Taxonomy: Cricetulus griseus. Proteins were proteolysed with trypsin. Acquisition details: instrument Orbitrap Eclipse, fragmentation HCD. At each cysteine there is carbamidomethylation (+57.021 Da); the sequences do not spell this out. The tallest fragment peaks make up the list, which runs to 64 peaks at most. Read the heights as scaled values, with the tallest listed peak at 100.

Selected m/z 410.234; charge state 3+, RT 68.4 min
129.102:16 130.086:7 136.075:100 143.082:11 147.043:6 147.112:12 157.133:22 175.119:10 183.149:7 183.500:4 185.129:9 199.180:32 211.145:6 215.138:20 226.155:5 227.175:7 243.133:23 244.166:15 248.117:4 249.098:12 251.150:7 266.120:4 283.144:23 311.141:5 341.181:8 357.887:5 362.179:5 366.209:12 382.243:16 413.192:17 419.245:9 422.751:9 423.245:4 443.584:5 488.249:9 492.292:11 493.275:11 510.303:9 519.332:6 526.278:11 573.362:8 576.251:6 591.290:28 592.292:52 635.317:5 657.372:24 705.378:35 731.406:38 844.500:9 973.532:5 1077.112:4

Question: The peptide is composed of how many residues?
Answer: 11 residues long.

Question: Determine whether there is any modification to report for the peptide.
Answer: None.

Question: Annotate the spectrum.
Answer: 147.112 [y1 +K]; 244.166 [y2 +P]; 519.332 [y4 +KF]; 731.406 [y6 +PD]; 366.209 [y6 2+]; 844.500 [y7 +L]; 422.751 [y7 2+]; 973.532 [y8 +E]; 143.082 [b2 +AA]; 493.275 [b9 2+]; 129.102 [y1-H2O]; 130.086 [y1-NH3]; 226.155 [y2-H2O]

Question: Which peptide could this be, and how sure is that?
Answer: AAIELPDKFPK
Assignment confidence: 99%
Not ruled out: none found